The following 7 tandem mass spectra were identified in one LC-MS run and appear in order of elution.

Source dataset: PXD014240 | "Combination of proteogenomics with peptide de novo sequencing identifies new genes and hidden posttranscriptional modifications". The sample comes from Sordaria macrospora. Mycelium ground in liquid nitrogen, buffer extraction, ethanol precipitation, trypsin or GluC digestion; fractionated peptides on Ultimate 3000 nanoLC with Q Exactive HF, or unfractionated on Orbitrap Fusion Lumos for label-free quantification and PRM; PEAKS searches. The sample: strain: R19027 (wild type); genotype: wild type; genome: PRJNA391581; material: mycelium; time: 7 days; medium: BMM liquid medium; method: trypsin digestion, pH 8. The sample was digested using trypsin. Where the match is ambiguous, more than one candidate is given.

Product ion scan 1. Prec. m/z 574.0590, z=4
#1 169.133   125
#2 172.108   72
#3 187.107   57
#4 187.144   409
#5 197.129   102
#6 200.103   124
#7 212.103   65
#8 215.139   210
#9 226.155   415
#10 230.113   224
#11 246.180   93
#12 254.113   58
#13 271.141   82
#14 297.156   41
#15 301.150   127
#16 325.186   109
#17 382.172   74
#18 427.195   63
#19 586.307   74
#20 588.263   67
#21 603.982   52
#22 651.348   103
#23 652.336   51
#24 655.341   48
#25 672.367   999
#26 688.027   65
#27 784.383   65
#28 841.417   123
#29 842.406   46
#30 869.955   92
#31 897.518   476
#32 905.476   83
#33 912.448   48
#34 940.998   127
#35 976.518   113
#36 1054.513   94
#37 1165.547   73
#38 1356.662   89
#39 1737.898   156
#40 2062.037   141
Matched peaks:
246.18: y2 +VK
672.37: y6
897.52: y8 +PK
1356.66: y13
1737.90: y17
215.14: b2 +LT
655.34: y6-NH3
2062.04: y21-NH3
197.13: b2-H2O
325.19: b3-H2O
187.14: a2
172.11: int. QA-CO
200.10: int. QA
212.10: int. TQ-H2O
226.16: int. PK
230.11: int. TQ
271.14: int. QAA
297.16: int. AAGP
301.15: int. TQA
427.20: int. PSNQ
652.34: int. PKPSNQ
Leading candidate: LTQAAAGPVKADGSEPKPSNQVK
Certainty: probable, 90%
PTMs: none
Chemical formula: C98H165N29O34
Calculated monoisotopic mass: 2292.2074 Da
Matched intensity: 73%
Bonds covered: 6 of 22
Neutral mass: 2292.207 Da
Order not fixed by the main ion series: L1-T2, Q3-A6, G7-K10, A11-E15, P16-K17, P18-Q21, V22-K23

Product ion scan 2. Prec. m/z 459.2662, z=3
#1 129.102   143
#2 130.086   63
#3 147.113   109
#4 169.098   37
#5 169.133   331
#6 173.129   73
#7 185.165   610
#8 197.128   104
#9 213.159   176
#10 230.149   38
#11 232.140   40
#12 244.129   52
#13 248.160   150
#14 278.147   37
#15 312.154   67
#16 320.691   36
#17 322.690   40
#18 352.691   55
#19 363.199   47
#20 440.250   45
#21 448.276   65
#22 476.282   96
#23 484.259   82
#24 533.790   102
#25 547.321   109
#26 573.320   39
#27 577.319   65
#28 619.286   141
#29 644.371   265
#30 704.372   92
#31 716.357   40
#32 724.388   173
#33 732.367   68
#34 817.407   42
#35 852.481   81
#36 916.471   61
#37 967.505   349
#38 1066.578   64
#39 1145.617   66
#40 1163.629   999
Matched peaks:
147.11: y1 +K
248.16: y2 +T
448.28: y4 +TV
577.32: y5 +E
724.39: y6 +F
852.48: y7 +K
967.51: y8 +D
484.26: y8²⁺
1066.58: y9 +V
533.79: y9²⁺
1163.63: y10 +P
213.16: b2 +LV
129.10: y1-H2O
130.09: y1-NH3
230.15: y2-H2O
1145.62: y10-H2O
185.17: a2
169.13: int. VP-CO
197.13: int. VP
244.13: int. DK
312.15: int. PVD
440.25: int. PVDK
716.36: int. PVDKFE
Leading candidate: LVPVDKFETVTK
Certainty: secure, 99%
PTMs: none
Chemical formula: C64H106N14O19
Calculated monoisotopic mass: 1374.7759 Da
Matched intensity: 76%
Bonds covered: 9 of 11
Neutral mass: 1374.777 Da
Order not fixed by the main ion series: L1-V2, T9-V10

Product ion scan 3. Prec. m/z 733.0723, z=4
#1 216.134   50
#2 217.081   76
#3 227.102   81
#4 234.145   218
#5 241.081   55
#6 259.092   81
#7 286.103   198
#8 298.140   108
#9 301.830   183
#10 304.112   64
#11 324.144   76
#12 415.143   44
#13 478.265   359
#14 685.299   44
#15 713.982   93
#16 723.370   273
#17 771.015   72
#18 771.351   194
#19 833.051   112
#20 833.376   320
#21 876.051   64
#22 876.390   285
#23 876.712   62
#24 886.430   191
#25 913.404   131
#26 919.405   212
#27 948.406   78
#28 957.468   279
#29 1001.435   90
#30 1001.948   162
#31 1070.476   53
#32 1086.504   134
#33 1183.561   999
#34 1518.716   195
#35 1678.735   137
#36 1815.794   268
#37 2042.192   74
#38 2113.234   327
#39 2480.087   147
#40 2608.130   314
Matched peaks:
234.15: y2 +SK
478.27: y4 +PF
723.37: y7 +GST
886.43: y8 +Y
957.47: y9 +A
1086.50: y10 +E
1183.56: y11 +P
1518.72: y14 +PTH
1678.74: y15 +C[Carbamidomethyl]
1815.79: y16 +H
1001.44: y17²⁺ +W
771.02: y20³⁺ +TAH
833.05: y21³⁺ +W
876.05: y22³⁺ +E
304.11: b3 +SSE
216.13: y2-H2O
2480.09: y21-NH3
2608.13: y22-H2O
286.10: b3-H2O
415.14: b4-H2O
217.08: int. SE
227.10: int. PE
241.08: int. EE-H2O
259.09: int. EE
298.14: int. PEA
324.14: int. HW
771.35: y20³⁺+i
Leading candidate: SSEEWTAHWHC[Carbamidomethyl]PTHPEAYGSTPFSK
Certainty: secure, 99%
PTMs: carbamidomethylation on C11
Chemical formula: C131H177N35O41S
Calculated monoisotopic mass: 2928.2562 Da
Matched intensity: 71%
Bonds covered: 14 of 24
Neutral mass: 2928.260 Da
Order not fixed by the main ion series: S1-E3, T6-H8, P12-H14, G19-T21, P22-F23, S24-K25

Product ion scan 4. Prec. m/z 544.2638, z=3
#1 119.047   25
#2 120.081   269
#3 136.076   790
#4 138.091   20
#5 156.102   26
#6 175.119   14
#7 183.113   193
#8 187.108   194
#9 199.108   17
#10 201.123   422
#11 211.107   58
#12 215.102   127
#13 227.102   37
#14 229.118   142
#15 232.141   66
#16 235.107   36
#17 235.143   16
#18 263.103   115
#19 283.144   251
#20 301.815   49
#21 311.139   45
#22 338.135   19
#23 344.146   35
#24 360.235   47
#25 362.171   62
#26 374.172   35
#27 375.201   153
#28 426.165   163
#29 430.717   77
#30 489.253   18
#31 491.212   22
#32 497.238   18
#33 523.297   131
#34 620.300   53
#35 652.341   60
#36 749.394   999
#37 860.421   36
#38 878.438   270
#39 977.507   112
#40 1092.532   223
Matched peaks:
175.12: y1 +R
232.14: y2 +G
360.24: y3 +K
523.30: y4 +Y
652.34: y5 +E
749.39: y6 +P
375.20: y6²⁺
878.44: y7 +E
977.51: y8 +V
489.25: y8²⁺
1092.53: y9 +D
620.30: y10²⁺ +F
229.12: b2 +EV
860.42: y7-H2O
430.72: y7-H2O²⁺
211.11: b2-H2O
374.17: b3-H2O
201.12: a2
187.11: int. DV-CO
199.11: int. EP-CO
215.10: int. DV
227.10: int. EP
235.11: int. FD-CO
263.10: int. FD
283.14: int. YF-CO
311.14: int. YF
344.15: int. DVE
362.17: int. FDV
426.17: int. YFD
491.21: int. FDVE
120.08: imm. F
136.08: imm. Y
Leading candidate: EVYFDVEPEYKGR
Certainty: secure, 99%
PTMs: none
Chemical formula: C75H107N17O24
Calculated monoisotopic mass: 1629.7675 Da
Matched intensity: 93%
Bonds covered: 11 of 12
Neutral mass: 1629.770 Da
Order not fixed by the main ion series: E1-V2

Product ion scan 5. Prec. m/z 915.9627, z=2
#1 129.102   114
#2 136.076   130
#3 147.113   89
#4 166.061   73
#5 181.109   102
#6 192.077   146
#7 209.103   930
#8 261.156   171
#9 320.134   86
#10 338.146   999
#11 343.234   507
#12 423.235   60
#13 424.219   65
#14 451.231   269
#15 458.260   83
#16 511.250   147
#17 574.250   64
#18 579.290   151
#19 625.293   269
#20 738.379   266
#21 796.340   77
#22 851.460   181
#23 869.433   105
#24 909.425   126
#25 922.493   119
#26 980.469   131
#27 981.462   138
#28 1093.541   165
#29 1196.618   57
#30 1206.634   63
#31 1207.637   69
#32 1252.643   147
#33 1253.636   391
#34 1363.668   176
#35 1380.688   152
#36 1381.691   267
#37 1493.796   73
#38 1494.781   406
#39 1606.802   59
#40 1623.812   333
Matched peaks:
147.11: y1 +K
261.16: y2 +N
424.22: y3 +Y
511.25: y4 +S
625.29: y5 +N
738.38: y6 +L
851.46: y7 +L
922.49: y8 +A
1252.64: y11 +GC[Carbamidomethyl]L
1380.69: y12 +Q
1493.80: y13 +I
209.10: b2 +AH
338.15: b3 +E
451.23: b4 +I
579.29: b5 +Q
796.34: b7 +GC[Carbamidomethyl]
909.43: b8 +L
980.47: b9 +A
1093.54: b10 +L
1206.63: b11 +L
129.10: y1-H2O
1363.67: y12-NH3
320.13: b3-H2O
181.11: a2
423.24: a4
136.08: imm. Y
1207.64: b11+i
Leading candidate: AHEIQGC[Carbamidomethyl]LALLNSYNK
Certainty: secure, 99%
PTMs: carbamidomethylation on C7
Chemical formula: C79H127N23O25S
Calculated monoisotopic mass: 1829.9094 Da
Matched intensity: 67%
Bonds covered: 13 of 15
Neutral mass: 1829.911 Da
Order not fixed by the main ion series: A1-H2, G6-C7

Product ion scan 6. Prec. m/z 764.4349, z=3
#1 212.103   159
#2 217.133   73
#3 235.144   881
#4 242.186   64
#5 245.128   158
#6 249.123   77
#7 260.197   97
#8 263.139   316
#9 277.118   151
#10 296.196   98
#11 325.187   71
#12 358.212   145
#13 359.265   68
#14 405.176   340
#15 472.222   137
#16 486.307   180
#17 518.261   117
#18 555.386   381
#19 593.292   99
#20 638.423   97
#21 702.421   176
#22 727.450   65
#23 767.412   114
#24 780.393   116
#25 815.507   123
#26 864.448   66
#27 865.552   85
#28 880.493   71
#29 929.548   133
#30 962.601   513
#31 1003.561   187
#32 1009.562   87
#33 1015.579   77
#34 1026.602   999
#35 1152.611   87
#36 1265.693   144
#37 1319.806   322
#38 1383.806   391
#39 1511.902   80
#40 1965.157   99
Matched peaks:
260.20: y2 +IK
359.27: y3 +V
555.39: y5 +PV
702.42: y6 +M[Oxidation]
815.51: y7 +I
929.55: y8 +N
1026.60: y9 +P
1383.81: y12 +PFL
1511.90: y13 +K
263.14: b2 +YV
780.39: b6
1152.61: b9 +KPF
1265.69: b10 +L
242.19: y2-H2O
638.42: y6-CH4SO
865.55: y8-CH4SO
962.60: y9-CH4SO
1319.81: y12-CH4SO
1965.16: y17-CH4SO
245.13: b2-H2O
235.14: a2
212.10: int. PN
249.12: int. FE-CO
277.12: int. FE
296.20: int. PVV
325.19: int. LPN
358.21: int. PFL
405.18: int. FEQ
472.22: int. PNIM[Oxidation]
486.31: int. LKPF
518.26: int. FEQL
Leading candidate: YVFEQLKPFLPNIM[Oxidation]PVVIK
Certainty: secure, 99%
PTMs: oxidation on M14
Chemical formula: C112H175N23O26S
Calculated monoisotopic mass: 2290.2799 Da
Matched intensity: 89%
Bonds covered: 11 of 18
Neutral mass: 2290.283 Da
Order not fixed by the main ion series: Y1-V2, F3-L6, P8-F9, P15-V16, I18-K19

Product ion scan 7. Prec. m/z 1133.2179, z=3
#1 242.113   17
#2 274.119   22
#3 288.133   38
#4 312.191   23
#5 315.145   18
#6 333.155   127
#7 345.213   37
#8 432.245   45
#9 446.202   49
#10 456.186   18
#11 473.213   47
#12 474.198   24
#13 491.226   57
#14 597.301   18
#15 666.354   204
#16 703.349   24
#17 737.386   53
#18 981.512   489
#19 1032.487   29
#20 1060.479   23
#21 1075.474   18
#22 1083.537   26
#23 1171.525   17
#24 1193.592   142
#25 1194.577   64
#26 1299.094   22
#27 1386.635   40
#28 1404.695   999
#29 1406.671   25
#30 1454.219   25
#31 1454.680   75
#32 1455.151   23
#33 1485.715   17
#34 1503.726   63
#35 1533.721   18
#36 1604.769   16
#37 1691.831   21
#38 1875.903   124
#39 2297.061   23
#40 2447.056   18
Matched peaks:
345.21: y3 +PTK
432.25: y4 +S
666.35: y6 +PH
737.39: y7 +A
981.51: y9 +PF
1193.59: y11 +PD
597.30: y11²⁺
1404.70: y13 +PN
1691.83: y16 +STV
1875.90: y18 +PS
2297.06: y21 +FC[Carbamidomethyl]N
1454.22: y26²⁺
333.16: b3 +NAF
491.23: b5 +GT
315.15: b3-H2O
473.21: b5-H2O
474.20: b5-NH3
288.13: int. TW
312.19: int. TPI
Leading candidate: NAFGTPITWLFC[Carbamidomethyl]NPSSTVPNPDPFAPHSPTK
Certainty: probable, 90%
PTMs: carbamidomethylation on C12
Chemical formula: C156H225N39O45S
Calculated monoisotopic mass: 3396.6237 Da
Matched intensity: 80%
Bonds covered: 12 of 30
Neutral mass: 3396.632 Da
Order not fixed by the main ion series: N1-F3, G4-T5, P6-L10, F11-N13, P14-S15, S16-V18, P19-N20, P21-D22, P23-F24, P26-H27, P29-K31